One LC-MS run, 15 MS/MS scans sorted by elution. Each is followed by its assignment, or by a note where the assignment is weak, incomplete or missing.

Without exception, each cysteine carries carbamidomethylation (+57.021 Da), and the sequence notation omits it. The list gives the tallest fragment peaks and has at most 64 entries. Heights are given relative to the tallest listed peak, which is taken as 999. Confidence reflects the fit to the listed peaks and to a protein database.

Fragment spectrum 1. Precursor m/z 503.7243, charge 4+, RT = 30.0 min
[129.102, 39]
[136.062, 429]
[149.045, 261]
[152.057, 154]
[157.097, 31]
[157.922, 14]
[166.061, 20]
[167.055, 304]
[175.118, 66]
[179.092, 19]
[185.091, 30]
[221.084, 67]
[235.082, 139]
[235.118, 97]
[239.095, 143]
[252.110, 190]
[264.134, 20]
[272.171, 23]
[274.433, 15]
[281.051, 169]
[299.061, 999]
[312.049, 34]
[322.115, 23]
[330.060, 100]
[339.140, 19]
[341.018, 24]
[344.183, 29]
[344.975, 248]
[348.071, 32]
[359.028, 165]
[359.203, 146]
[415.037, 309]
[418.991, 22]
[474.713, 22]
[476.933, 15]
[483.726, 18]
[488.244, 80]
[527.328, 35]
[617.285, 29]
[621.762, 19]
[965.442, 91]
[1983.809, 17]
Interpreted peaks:
  175.118 y1
  359.203 y3
  488.244 y4
  617.285 y5
  965.442 y8
  252.110 b2
  339.140 b3
  474.713 y8-NH3 2+
  235.082 b2-NH3
  322.115 b3-NH3
Possible peptides:
- NHSPLS[Phospho]PPHPNHEEPSR, probability 0.90
Chemical formula: C82H123N28O30P | Calculated mass: 2010.8698 Da | Error: -0.8 ppm | Explained intensity: 17% | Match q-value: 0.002

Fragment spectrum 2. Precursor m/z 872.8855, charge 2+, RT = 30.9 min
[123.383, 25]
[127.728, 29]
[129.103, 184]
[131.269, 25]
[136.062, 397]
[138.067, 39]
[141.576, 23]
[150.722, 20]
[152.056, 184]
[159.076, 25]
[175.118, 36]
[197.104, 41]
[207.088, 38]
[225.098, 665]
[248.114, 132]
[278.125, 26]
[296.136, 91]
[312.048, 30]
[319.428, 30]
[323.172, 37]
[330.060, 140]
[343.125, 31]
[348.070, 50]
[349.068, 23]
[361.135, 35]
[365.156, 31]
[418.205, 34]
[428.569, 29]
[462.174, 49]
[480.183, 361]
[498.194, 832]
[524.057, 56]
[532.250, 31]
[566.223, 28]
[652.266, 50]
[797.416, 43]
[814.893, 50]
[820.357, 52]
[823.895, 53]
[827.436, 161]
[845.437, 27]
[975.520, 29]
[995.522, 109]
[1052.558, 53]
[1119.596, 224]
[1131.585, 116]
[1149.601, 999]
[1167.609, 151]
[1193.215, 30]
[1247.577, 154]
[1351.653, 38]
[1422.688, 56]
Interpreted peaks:
  175.118 y1
  1247.577 y12
  225.098 b2
  296.136 b3
  498.194 b5
  652.266 b7
  820.357 b9
  418.205 y4-H3PO4
  532.250 y5-H3PO4
  827.436 y8-H3PO4
  995.522 y10-H3PO4
  1149.601 y12-H3PO4
  1351.653 y14-H3PO4
  1422.688 y15-H3PO4
  207.088 b2-H2O
  278.125 b3-H2O
  365.156 b4-H2O
  480.183 b5-H2O
  197.104 a2
  823.895 precursor-H3PO4 2+
  159.076 SA internal
  323.172 PGPA internal
  361.135 SASD internal
Possible peptides:
- HSASDPGPAPVVNSS[Phospho]SR, probability 0.35
- HSASDPGPAPVVNS[Phospho]SSR, probability 0.35
- HSASDPGPAPVVNSSS[Phospho]R, probability 0.30

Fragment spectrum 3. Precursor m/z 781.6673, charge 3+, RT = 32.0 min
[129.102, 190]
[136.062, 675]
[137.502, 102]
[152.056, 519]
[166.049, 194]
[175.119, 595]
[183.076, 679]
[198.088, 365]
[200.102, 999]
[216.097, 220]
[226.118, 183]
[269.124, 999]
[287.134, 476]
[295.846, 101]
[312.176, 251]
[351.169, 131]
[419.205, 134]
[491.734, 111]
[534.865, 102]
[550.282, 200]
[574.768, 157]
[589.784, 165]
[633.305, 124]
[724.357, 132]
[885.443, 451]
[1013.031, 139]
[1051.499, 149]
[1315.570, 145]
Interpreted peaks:
  175.119 y1
  312.176 y2
  550.282 y4
  885.443 y7
  200.102 b2
  287.134 b3
  1315.570 y11-H3PO4
  183.076 b2-NH3
  269.124 b3-H2O
  198.088 QS-H2O internal
  216.097 QS internal
Possible peptides:
- AQSVSLEGSAPS[Phospho]PS[Phospho]PTHTHHR, probability 0.80

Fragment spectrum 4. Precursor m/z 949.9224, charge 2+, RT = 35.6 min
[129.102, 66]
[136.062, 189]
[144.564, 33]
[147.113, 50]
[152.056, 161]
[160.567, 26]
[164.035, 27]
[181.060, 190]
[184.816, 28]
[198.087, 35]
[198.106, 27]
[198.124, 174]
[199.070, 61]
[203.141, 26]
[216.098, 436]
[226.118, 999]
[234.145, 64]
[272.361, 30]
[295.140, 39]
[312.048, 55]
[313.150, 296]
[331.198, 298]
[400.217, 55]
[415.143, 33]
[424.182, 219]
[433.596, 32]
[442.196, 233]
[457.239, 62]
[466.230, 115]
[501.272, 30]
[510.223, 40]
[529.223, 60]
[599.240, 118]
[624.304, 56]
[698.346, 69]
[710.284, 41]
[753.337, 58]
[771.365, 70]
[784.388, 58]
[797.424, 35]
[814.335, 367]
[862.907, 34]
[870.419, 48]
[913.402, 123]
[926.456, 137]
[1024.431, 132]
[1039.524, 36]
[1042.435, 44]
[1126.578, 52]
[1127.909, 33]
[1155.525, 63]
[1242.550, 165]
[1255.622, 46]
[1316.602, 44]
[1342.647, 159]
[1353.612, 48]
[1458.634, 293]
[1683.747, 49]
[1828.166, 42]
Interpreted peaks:
  147.113 y1
  234.145 y2
  331.198 y3
  599.240 y5
  814.335 y7
  913.402 y8
  1042.435 y9
  1155.525 y10
  1242.550 y11
  1458.634 y13
  1683.747 y15
  216.098 b2
  313.150 b3
  129.102 y1-H2O
  400.217 y4-H3PO4
  1024.431 y9-H2O
  198.087 b2-H2O
  199.070 b2-NH3
  295.140 b3-H2O
  424.182 b4-NH3
  198.124 QP-CO internal
  226.118 QP internal
  442.196 PQSE internal
  529.223 PQSES internal
Possible peptides:
- SQPQSESIEVSQTS[Phospho]PSK, probability 0.95
Chemical formula: C74H124N21O35P | Calculated mass: 1897.8306 Da | Error: -0.2 ppm | Explained intensity: 67%

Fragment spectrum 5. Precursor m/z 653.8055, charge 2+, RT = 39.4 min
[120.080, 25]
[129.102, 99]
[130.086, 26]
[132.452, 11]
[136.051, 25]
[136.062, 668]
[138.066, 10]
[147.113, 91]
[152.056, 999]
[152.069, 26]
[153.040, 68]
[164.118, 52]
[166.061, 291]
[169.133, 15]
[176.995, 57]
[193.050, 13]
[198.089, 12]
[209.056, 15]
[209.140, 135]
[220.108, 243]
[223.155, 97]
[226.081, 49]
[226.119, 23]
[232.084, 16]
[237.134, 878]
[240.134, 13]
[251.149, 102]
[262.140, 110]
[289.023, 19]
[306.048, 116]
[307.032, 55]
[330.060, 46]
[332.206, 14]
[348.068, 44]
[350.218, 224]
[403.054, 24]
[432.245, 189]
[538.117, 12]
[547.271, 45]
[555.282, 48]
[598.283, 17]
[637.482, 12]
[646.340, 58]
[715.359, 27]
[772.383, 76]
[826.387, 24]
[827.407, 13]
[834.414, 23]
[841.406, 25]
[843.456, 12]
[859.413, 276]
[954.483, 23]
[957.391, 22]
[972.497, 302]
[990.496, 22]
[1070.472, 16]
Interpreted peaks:
  147.113 y1
  262.140 y2
  432.245 y4
  547.271 y5
  646.340 y6
  957.391 y9
  1070.472 y10
  237.134 b2
  350.218 b3
  129.102 y1-H2O
  130.086 y1-NH3
  715.359 y7-H3PO4
  772.383 y8-H3PO4
  859.413 y9-H3PO4
  972.497 y10-H3PO4
  555.282 y11-H3PO4 2+
  332.206 b3-H2O
  834.414 b9-H3PO4
  209.140 a2
  223.155 HI-CO internal
  251.149 HI internal
Possible peptides:
- VHISGS[Phospho]VDGLDK, probability 0.80
- VHIS[Phospho]GSVDGLDK, probability 0.15

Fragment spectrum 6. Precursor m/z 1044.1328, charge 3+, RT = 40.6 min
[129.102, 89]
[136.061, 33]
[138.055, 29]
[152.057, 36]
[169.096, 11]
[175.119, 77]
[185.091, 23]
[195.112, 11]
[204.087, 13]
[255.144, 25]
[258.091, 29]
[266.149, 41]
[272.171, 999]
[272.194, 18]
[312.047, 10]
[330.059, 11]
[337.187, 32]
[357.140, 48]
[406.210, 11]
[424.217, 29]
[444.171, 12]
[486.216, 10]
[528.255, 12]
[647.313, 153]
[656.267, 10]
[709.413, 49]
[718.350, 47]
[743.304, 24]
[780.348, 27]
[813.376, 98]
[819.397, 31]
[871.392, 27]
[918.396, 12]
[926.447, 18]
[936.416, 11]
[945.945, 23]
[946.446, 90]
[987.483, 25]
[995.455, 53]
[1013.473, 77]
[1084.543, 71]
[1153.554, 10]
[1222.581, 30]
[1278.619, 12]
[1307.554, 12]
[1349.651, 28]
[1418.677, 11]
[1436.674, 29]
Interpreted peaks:
  175.119 y1
  272.171 y2
  647.313 y5
  718.350 y6
  819.397 y7
  987.483 y9
  1084.543 y10
  528.255 b5
  926.447 b9
  1013.473 b10
  1278.619 b13
  1349.651 b14
  1436.674 b15
  255.144 y2-NH3
  1153.554 y11-H3PO4
  995.455 b10-H2O
  1418.677 b15-H2O
  169.096 PA internal
  185.091 SP internal
  195.112 PP internal
  258.091 PC internal
  266.149 PPA internal
  337.187 PPAA internal
  357.140 PSGD internal
  424.217 PPAAS internal
  444.171 PSGDS internal
  486.216 PTEAS internal
  656.267 PCPTEA internal
Possible peptides:
- AAKPCPTEASPPAASPSGDSS[Phospho]PPATAPYDPR, probability 0.70
- AAKPCPTEASPPAASPSGDS[Phospho]SPPATAPYDPR, probability 0.10

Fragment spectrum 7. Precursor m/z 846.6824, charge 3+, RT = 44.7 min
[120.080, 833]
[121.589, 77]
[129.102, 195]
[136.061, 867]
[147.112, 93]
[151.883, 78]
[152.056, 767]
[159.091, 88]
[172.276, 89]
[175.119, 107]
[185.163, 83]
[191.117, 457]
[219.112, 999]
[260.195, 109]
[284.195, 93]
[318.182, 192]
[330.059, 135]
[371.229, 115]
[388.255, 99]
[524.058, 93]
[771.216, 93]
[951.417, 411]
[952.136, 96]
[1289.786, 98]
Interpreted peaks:
  147.112 y1
  260.195 y2
  388.255 y3
  951.417 y8
  219.112 b2
  318.182 b3
  129.102 y1-H2O
  371.229 y3-NH3
  191.117 a2
  284.195 AVL internal
  120.080 Imm-F
Possible peptides:
- FAVLNDSDKS[Phospho]DDEASSCNDQLK, probability 0.45
- FAVLNDS[Phospho]DKSDDEASSCNDQLK, probability 0.40

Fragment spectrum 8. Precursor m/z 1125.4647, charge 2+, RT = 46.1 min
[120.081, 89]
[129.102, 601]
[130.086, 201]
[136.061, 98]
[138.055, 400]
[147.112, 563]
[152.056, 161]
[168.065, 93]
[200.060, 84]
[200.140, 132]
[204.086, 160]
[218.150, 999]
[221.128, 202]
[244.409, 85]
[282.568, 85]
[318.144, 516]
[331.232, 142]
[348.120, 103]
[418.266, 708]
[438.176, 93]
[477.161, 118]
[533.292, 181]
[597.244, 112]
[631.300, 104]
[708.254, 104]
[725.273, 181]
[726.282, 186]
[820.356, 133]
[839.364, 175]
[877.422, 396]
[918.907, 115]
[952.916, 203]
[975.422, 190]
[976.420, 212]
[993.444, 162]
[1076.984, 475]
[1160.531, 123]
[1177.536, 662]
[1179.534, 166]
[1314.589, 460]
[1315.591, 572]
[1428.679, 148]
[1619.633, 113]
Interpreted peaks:
  147.112 y1
  218.150 y2
  331.232 y3
  418.266 y4
  533.292 y5
  877.422 y9
  1177.536 y12
  1314.589 y13
  129.102 y1-H2O
  130.086 y1-NH3
  200.140 y2-H2O
  318.144 b3-H3PO4
  725.273 b6-H3PO4
  975.422 b8-H3PO4
  221.128 a2
  120.081 Imm-F
  976.420 b8-H3PO4 isotope
  1315.591 y13 isotope
Possible peptides:
- TFS[Phospho]YDEIHGQDSGAEDSIAK, probability 0.75
- T[Phospho]FSYDEIHGQDSGAEDSIAK, probability 0.25

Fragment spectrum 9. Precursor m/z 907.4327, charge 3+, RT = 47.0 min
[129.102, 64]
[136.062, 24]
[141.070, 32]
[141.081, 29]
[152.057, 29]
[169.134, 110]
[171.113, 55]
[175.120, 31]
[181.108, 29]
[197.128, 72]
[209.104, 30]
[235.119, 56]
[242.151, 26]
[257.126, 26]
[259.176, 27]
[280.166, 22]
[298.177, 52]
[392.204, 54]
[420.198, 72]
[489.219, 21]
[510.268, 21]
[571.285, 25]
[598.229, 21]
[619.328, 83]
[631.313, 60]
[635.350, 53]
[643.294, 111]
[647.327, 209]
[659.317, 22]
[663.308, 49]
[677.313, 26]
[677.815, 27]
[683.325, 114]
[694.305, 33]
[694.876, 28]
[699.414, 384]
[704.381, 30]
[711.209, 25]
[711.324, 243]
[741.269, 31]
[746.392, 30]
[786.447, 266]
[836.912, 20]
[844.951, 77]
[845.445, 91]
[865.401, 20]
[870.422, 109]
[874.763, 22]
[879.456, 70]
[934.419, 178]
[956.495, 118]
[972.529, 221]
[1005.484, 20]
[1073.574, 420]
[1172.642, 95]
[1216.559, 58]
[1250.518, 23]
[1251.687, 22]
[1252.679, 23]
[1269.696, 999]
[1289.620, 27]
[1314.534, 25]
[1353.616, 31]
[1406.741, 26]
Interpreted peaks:
  175.120 y1
  699.414 y7
  786.447 y8
  972.529 y9
  1073.574 y10
  1172.642 y11
  1269.696 y12
  635.350 y12 2+
  1406.741 y13
  844.951 y16 2+
  1005.484 y19 2+
  171.113 b2
  242.151 b3
  711.324 b7
  865.401 b9
  1314.534 b13
  1251.687 y12-H2O
  1252.679 y12-NH3
  694.876 y13-H2O 2+
  879.456 y17-H3PO4 2+
  956.495 y19-H3PO4 2+
  510.268 b6-CH4SO
  647.327 b7-CH4SO
  694.305 b7-NH3
  934.419 b10-H3PO4
  1216.559 b13-H3PO4
  1353.616 b14-H3PO4
  677.313 b14-H3PO4 2+
  683.325 a7
  169.134 PV-CO internal
  181.108 AH-CO internal
  197.128 PV internal
  209.104 AH internal
  235.119 HP internal
  257.126 GAQ internal
  280.166 PVT-H2O internal
  298.177 PVT internal
  420.198 PNAH internal
  571.285 PVTWS internal
  677.815 b14-H3PO4 2+ isotope
  845.445 y16 2+ isotope
Possible peptides:
- IGAQM[Oxidation]GHPGS[Phospho]PNAHPVTWSPGGIISR, probability 0.99
Chemical formula: C115H179N36O37PS | Calculated mass: 2719.2690 Da | Error: +2.7 ppm | Explained intensity: 83% | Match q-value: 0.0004

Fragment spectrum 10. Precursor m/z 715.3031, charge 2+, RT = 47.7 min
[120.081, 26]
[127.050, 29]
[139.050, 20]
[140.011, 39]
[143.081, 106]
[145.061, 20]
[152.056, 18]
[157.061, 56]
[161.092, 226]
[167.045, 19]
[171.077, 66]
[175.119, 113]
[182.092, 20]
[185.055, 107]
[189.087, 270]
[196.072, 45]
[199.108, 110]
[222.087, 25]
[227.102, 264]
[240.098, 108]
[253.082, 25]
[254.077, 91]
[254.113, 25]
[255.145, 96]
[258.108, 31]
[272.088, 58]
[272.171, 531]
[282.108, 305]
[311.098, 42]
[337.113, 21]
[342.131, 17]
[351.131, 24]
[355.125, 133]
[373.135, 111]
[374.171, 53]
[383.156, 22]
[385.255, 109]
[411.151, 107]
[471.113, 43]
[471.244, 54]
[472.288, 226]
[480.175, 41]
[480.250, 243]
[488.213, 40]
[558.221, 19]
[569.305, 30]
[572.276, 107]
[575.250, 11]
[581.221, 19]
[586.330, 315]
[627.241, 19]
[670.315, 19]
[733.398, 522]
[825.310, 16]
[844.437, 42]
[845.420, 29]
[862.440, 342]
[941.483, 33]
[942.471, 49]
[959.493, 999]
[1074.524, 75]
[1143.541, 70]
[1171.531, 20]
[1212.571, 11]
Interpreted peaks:
  175.119 y1
  272.171 y2
  385.255 y3
  472.288 y4
  586.330 y5
  733.398 y6
  862.440 y7
  959.493 y8
  480.250 y8 2+
  1074.524 y9
  189.087 b2
  471.113 b4
  255.145 y2-NH3
  569.305 y5-NH3
  844.437 y7-H2O
  845.420 y7-NH3
  941.483 y8-H2O
  942.471 y8-NH3
  471.244 y8-H2O 2+
  1143.541 y10-H3PO4
  572.276 y10-H3PO4 2+
  171.077 b2-H2O
  258.108 b3-H3PO4
  373.135 b4-H3PO4
  161.092 a2
  199.108 PE-CO internal
  227.102 PE internal
  342.131 DPE internal
  374.171 PEF internal
  488.213 PEFN internal
  575.250 PEFNS internal
  120.081 Imm-F
Possible peptides:
- TSS[Phospho]DPEFNSLPR, probability 0.98
Chemical formula: C57H89N16O25P | Calculated mass: 1428.5922 Da | Error: -0.4 ppm | Explained intensity: 76% | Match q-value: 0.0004

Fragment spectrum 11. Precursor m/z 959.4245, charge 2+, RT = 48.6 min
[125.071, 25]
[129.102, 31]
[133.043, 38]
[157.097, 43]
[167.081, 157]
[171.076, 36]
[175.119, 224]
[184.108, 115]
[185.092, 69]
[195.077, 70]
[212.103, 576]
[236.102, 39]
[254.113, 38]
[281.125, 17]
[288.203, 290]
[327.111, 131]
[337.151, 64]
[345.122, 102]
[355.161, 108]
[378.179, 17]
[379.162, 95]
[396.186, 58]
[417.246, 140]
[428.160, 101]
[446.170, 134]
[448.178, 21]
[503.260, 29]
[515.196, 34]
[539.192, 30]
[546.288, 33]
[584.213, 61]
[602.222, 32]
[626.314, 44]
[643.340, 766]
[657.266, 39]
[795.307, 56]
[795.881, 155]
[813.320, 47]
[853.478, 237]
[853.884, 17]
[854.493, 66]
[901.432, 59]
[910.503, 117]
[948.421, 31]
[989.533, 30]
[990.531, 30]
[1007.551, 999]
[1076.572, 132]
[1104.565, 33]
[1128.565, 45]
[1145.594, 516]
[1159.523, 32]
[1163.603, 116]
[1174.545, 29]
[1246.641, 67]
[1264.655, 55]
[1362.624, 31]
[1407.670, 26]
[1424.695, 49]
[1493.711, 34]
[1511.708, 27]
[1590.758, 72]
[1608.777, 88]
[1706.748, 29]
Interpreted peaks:
  175.119 y1
  288.203 y2
  417.246 y3
  546.288 y4
  643.340 y5
  853.478 y7
  910.503 y8
  1007.551 y9
  1174.545 y10
  1362.624 y12
  1706.748 y15
  853.884 y15 2+
  212.103 b2
  396.186 b4
  657.266 b6
  626.314 y5-NH3
  989.533 y9-H2O
  990.531 y9-NH3
  1076.572 y10-H3PO4
  1163.603 y11-H3PO4
  1264.655 y12-H3PO4
  1424.695 y13-H3PO4
  1511.708 y14-H3PO4
  1608.777 y15-H3PO4
  195.077 b2-NH3
  378.179 b4-H2O
  379.162 b4-NH3
  539.192 b5-NH3
  813.320 b8-H3PO4
  184.108 a2
  157.097 PS-CO internal
  167.081 PS-H2O internal
  185.092 PS internal
  327.111 PSC-H2O internal
  345.122 PSC internal
  446.170 PSCT internal
  133.043 Imm-C(cam)
Possible peptides:
- PNPSCTSS[Phospho]PGPLPEEIR, probability 0.99
Chemical formula: C77H125N22O31PS | Calculated mass: 1916.8339 Da | Error: +0.3 ppm | Explained intensity: 74% | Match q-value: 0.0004

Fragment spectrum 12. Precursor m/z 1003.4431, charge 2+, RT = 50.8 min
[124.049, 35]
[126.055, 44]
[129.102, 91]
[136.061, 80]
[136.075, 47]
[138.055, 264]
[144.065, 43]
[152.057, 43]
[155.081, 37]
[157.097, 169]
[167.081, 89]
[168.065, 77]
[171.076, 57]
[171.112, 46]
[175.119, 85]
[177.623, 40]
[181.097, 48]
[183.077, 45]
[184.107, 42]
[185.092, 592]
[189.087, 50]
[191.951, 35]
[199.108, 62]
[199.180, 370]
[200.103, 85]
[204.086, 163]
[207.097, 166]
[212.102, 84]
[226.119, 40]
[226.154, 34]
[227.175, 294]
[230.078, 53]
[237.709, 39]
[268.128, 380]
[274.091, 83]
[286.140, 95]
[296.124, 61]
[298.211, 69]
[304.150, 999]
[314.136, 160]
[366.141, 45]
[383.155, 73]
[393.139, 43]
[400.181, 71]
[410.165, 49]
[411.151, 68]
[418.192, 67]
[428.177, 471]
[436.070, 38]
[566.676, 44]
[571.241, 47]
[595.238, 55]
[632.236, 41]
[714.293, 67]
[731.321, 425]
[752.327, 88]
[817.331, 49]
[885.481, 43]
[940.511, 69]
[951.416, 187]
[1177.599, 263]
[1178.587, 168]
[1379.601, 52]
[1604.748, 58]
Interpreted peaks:
  207.097 y2
  304.150 y3
  418.192 y4
  731.321 y7
  227.175 b2
  298.211 b3
  189.087 y2-H2O
  286.140 y3-H2O
  400.181 y4-H2O
  714.293 y7-NH3
  885.481 b8-H3PO4
  1604.748 b14-H3PO4
  199.180 a2
  296.124 PTD-H2O internal
  314.136 PTD internal
  428.177 PTDN internal
  136.075 Imm-Y
Possible peptides:
- IIAQFS[Phospho]KDYEPTDNPST, probability 0.90
Chemical formula: C85H129N20O34P | Calculated mass: 2004.8718 Da | Error: -0.1 ppm | Explained intensity: 45% | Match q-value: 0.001

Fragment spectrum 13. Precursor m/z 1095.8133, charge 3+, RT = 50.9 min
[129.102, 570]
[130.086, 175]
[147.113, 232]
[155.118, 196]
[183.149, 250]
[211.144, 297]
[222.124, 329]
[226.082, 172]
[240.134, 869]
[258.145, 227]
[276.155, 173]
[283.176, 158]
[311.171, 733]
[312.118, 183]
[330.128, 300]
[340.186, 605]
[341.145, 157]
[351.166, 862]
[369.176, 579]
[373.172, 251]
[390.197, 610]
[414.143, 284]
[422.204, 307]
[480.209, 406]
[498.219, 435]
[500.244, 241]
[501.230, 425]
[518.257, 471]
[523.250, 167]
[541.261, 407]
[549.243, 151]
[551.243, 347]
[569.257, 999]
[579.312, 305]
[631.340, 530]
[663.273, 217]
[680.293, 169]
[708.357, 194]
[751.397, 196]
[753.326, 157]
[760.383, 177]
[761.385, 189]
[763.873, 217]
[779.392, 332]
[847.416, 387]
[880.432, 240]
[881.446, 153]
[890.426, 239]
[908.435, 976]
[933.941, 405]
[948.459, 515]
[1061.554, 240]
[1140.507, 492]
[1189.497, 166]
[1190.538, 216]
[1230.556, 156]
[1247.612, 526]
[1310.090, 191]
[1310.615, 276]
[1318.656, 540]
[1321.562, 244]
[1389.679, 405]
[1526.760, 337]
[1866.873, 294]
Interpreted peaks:
  147.113 y1
  276.155 y2
  390.197 y3
  518.257 y4
  631.340 y5
  760.383 y6
  847.416 y7
  948.459 y8
  1061.554 y9
  1247.612 y11
  1318.656 y12
  1389.679 y13
  763.873 y14 2+
  1866.873 y18
  933.941 y18 2+
  1189.497 y22 2+
  240.134 b2
  369.176 b3
  498.219 b4
  569.257 b5
  779.392 b7
  908.435 b8
  129.102 y1-H2O
  130.086 y1-NH3
  258.145 y2-H2O
  373.172 y3-NH3
  500.244 y4-H2O
  501.230 y4-NH3
  1140.507 y22-H3PO4 2+
  222.124 b2-H2O
  351.166 b3-H2O
  480.209 b4-H2O
  551.243 b5-H2O
  761.385 b7-H2O
  890.426 b8-H2O
  1321.562 b12-H3PO4
  541.261 a5
  751.397 a7
  183.149 PL-CO internal
  211.144 PL internal
  312.118 EEA-H2O internal
  330.128 EEA internal
  340.186 PLE internal
  341.145 PGAD internal
  549.243 PGADHA internal
Possible peptides:
- [Gln->pyro-Glu]-QKEEAPLEPSCS[Phospho]PGADHAAGEITSEIQNEK, probability 0.75
- [Gln->pyro-Glu]-QKEEAPLEPS[Phospho]CSPGADHAAGEITSEIQNEK, probability 0.25

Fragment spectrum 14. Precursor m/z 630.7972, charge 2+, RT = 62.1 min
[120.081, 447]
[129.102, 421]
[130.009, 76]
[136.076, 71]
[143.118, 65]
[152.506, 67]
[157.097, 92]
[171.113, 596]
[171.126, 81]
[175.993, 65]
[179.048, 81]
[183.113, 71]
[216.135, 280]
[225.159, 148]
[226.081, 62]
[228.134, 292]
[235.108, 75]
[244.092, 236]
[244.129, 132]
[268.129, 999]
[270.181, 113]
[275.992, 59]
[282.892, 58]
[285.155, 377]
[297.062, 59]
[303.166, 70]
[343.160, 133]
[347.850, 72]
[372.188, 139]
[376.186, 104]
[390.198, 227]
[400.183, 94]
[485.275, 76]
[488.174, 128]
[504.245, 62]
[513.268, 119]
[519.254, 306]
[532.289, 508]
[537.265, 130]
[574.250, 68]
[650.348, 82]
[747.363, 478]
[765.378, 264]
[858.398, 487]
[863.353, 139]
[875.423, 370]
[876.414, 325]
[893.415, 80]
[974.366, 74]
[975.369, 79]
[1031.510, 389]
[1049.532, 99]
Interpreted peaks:
  488.174 y4
  863.353 y7
  574.250 y10 2+
  171.113 b2
  270.181 b3
  513.268 b5
  129.102 y1-H2O
  216.135 y2-H3PO4
  303.166 y3-H3PO4
  390.198 y4-H3PO4
  537.265 y5-H3PO4
  650.348 y6-H3PO4
  765.378 y7-H3PO4
  1049.532 y10-H3PO4
  143.118 a2
  485.275 a5
  285.155 GVQ internal
  343.160 VQD internal
  376.186 DLF internal
  400.183 GVQD internal
  504.245 QDLF internal
  120.081 Imm-F
Possible peptides:
- LGVQDLFSSS[Phospho]K, probability 0.75
- LGVQDLFSS[Phospho]SK, probability 0.15
- LGVQDLFS[Phospho]SSK, probability 0.05

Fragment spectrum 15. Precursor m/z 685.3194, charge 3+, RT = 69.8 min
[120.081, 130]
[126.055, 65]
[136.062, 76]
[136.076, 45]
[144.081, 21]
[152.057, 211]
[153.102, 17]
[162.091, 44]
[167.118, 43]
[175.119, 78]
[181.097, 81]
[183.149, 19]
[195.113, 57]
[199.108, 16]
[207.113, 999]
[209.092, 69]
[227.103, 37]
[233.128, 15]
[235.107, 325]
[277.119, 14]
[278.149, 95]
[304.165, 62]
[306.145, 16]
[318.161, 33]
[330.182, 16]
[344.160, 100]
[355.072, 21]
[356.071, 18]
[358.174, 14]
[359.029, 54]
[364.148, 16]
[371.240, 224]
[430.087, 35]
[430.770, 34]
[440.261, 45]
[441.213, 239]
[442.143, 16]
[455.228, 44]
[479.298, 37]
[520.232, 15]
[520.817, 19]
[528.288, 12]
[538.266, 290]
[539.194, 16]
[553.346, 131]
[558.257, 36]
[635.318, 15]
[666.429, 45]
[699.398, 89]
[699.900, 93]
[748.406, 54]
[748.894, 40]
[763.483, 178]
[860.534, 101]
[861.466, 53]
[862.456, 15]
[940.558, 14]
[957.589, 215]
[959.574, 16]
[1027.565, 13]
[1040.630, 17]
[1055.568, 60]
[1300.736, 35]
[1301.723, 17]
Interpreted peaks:
  175.119 y1
  371.240 y3
  861.466 y7
  1055.568 y9
  528.288 y9 2+
  235.107 b2
  364.148 b3
  558.257 b5
  440.261 y4-H3PO4
  520.232 y4-H2O
  553.346 y5-H3PO4
  666.429 y6-H3PO4
  763.483 y7-H3PO4
  860.534 y8-H3PO4
  430.770 y8-H3PO4 2+
  957.589 y9-H3PO4
  479.298 y9-H3PO4 2+
  207.113 a2
  167.118 PP-CO internal
  195.113 PP internal
  199.108 EP-CO internal
  209.092 EP-H2O internal
  227.103 EP internal
  277.119 FE internal
  358.174 PPY internal
  455.228 PPPY internal
  539.194 PPYT[Phospho] internal
  120.081 Imm-F
  136.076 Imm-Y
Possible peptides:
- SFEPPPYT[Phospho]PPPILS[Phospho]PVR, probability 0.70
- SFEPPPY[Phospho]TPPPILS[Phospho]PVR, probability 0.30

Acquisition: Sample: Mus musculus. The study tests whether the sulforaphane complex SFX-01 inhibits hyperactive Shp2 in a Ptpn11 D61G mouse model of Noonan syndrome. For phosphoproteomics, CD11b+ myeloid bone marrow cells from wild-type or Ptpn11 D61G heterozygous mice were treated with PBS or 10 µM SFX-01 for 2 h, and their phosphopeptides were profiled. Sample details: material: CD11b+ myeloid bone marrow cells; genotype: Ptpn11 D61G heterozygous; time: 2 h; medium: serum-free medium; extract: TiO2-enriched phosphopeptides. The digesting enzyme was trypsin. Measurements were performed with Q Exactive as the instrument.